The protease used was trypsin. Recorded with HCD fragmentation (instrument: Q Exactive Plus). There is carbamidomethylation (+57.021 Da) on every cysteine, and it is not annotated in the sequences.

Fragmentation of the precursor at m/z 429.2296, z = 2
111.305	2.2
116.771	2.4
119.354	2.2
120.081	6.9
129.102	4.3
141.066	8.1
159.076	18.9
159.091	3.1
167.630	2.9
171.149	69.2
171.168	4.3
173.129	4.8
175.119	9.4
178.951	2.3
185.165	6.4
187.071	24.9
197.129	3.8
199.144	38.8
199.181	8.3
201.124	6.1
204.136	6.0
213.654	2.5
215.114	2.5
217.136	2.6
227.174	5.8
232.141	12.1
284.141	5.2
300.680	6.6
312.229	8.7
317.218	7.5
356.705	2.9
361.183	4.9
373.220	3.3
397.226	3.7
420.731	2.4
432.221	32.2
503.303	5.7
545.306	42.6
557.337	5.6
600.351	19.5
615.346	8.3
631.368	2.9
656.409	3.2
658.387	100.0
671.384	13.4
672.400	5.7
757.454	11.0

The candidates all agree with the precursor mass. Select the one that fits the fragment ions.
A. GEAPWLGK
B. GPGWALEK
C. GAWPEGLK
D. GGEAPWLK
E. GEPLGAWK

Result: A, GEAPWLGK.

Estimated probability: 0.98
Peak identities:
- 129.102: y1-H2O
- 159.076: a2
- 159.091: Imm-W
- 187.071: b2
- 204.136: y2
- 300.680: y5^2
- 317.218: y3
- 503.303: y4
- 600.351: y5
- 671.384: y6